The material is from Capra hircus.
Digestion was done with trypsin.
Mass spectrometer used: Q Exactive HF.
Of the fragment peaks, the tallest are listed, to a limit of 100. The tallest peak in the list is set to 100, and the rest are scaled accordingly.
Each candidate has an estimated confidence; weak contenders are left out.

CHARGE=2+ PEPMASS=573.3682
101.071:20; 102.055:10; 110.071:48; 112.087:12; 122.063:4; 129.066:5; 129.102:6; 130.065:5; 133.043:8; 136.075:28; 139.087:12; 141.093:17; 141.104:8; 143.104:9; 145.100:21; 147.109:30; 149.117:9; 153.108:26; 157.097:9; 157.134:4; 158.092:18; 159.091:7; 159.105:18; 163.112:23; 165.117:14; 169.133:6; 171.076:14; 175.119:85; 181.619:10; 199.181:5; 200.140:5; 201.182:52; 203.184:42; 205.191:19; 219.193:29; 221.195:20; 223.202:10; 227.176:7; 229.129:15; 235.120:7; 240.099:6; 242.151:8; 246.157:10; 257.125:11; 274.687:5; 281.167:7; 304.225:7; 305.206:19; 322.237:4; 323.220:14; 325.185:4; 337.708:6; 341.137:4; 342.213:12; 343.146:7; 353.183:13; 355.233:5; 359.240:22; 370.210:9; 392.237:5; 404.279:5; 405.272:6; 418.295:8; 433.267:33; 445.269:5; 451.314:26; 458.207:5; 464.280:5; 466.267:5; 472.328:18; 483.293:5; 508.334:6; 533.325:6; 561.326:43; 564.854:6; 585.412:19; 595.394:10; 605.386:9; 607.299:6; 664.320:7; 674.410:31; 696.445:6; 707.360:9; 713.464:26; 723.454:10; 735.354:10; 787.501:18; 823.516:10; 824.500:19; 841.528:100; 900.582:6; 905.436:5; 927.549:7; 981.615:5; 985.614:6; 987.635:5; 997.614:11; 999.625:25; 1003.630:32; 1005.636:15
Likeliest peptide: (itraq8)-QQLILAR
ID confidence: 98%
PTMs: an iTRAQ 8-plex tag on the N-terminus | Molecular formula: C44[13C]7H92N15[15N]O13 | Calculated monoisotopic mass: 1144.7235 Da | Bond coverage: 6 of 6 | Order not shown by the fragments: none
Peak annotations: 175.119 y1, 246.157 y2, 359.240 y3, 472.328 y4, 585.412 y5, 713.464 y6, 433.267 b1, 561.326 b2, 674.410 b3, 787.501 b4, 900.582 b5, 158.092 y1-NH3, 229.129 y2-NH3, 342.213 y3-NH3, 696.445 y6-NH3, 405.272 a1, 533.325 a2, 564.854 precursor-NH3++, 355.233 internal QLI, 101.071 immonium Q, 112.087 immonium R-NH3